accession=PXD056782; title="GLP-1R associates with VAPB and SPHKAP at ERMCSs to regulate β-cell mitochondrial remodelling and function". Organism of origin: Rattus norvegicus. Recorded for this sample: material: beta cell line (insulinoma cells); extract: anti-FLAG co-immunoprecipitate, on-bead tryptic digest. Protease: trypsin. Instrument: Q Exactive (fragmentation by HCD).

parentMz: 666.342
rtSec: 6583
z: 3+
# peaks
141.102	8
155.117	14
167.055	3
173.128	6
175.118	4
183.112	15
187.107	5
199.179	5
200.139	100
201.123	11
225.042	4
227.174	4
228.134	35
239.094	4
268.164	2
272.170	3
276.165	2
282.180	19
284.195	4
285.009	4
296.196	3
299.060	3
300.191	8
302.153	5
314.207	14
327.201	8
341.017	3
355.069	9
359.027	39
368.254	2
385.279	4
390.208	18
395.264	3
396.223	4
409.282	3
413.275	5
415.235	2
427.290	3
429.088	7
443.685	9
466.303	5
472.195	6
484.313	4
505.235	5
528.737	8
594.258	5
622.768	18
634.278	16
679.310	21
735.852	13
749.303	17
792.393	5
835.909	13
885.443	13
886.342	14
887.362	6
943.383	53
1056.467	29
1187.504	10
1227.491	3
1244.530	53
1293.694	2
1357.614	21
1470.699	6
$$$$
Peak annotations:
175.118,y(1)
276.165,y(2)
390.208,y(3)
505.235,y(4)
634.278,y(5)
749.303,y(6)
443.685,y(7)²⁺
943.383,y(8)
472.195,y(8)²⁺
1056.467,y(9)
528.737,y(9)²⁺
1187.504,y(10)
594.258,y(10)²⁺
1244.530,y(11)
622.768,y(11)²⁺
1357.614,y(12)
679.310,y(12)²⁺
1470.699,y(13)
735.852,y(13)²⁺
792.393,y(14)²⁺
835.909,y(15)²⁺
885.443,y(16)²⁺
228.134,b(2)
327.201,b(3)
1227.491,y(11)-NH3
396.223,b(4)-H2O
200.139,a(2)
173.128,internal SL-CO
183.112,internal SL-H2O
187.107,internal VS
199.179,internal LL-CO
201.123,internal SL
227.174,internal LL
282.180,internal IVS-H2O
284.195,internal LLG
296.196,internal SLL-H2O
300.191,internal IVS
302.153,internal LGM
314.207,internal SLL
413.275,internal IVSL
415.235,internal LLGM
427.290,internal SLLL
Ranked matches:
#1 NIVSLLLGMLGHDEDNTR (0.99)
Chemical formula: C84H141N25O29S | Bond coverage: 16 of 17 | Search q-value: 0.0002 | Order taken from the database: N1-I2